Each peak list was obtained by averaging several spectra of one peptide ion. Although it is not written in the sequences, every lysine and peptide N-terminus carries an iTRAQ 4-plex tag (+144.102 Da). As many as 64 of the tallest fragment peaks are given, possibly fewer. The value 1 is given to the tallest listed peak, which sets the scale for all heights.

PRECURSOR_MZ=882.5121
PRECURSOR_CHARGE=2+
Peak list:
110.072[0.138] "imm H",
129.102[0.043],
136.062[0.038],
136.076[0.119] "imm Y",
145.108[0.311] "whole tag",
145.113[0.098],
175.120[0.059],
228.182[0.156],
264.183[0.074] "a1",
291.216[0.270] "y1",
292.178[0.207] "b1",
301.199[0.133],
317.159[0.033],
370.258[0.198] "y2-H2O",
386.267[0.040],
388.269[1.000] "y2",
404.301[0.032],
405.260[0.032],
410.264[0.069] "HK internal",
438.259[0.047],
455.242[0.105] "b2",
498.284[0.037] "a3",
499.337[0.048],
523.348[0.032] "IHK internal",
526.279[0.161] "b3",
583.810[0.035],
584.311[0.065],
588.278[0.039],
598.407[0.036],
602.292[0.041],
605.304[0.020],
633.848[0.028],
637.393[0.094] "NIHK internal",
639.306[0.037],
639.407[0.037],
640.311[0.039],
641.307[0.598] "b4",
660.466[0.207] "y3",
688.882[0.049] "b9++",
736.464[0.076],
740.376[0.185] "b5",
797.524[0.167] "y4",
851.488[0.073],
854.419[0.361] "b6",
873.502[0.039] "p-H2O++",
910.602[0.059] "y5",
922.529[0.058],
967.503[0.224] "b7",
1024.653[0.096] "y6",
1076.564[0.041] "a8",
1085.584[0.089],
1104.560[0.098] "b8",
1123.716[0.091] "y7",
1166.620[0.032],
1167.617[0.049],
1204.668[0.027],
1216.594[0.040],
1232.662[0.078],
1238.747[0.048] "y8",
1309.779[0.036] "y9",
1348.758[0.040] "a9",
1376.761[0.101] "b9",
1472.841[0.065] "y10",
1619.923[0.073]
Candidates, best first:
1. FYADVNIHKPK [confident]
Elemental formula: C75[13C]9H130N19[15N]3O19
Calculated monoisotopic mass: 1763.0096 Da
Share of listed intensity explained: 75%
Cleavages seen: 10 of 10

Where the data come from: Origin (species): Plasmodium falciparum. The peptide ions were fragmented by HCD.